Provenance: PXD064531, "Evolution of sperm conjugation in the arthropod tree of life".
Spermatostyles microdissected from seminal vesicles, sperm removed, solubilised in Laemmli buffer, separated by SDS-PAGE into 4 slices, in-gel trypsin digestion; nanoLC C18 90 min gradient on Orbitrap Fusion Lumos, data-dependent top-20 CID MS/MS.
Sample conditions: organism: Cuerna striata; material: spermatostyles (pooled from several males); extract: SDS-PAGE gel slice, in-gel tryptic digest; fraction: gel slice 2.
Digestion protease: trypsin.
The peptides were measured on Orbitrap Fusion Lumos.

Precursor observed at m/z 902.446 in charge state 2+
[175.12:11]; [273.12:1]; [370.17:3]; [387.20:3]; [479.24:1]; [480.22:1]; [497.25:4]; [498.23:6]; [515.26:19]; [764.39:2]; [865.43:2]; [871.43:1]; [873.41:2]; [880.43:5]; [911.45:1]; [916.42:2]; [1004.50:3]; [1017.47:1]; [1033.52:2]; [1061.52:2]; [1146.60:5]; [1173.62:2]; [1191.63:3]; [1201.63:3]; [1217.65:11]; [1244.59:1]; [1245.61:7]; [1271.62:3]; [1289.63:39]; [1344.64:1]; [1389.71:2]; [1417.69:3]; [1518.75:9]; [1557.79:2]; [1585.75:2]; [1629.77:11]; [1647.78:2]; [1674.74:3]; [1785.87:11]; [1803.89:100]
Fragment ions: 175.12 = y1 +R, 387.20 = y3 +PD, 515.26 = y4 +Q, 911.45 = y8, 1647.78 = y15, 1061.52 = b11, 1289.63 = b13 +ID, 1417.69 = b14 +Q, 1629.77 = b16 +PD, 273.12 = y2-NH3, 370.17 = y3-NH3, 497.25 = y4-H2O, 498.23 = y4-NH3, 1271.62 = b13-H2O, 1803.89 = precursor
Best candidate: VGEGSLNLTPAIDQPDR with a sodium ion in place of a proton (+21.982 Da) (unlocalised) (toss-up, 40%); alternatively other (toss-up, 60%)
Neutral mass: 1802.877 Da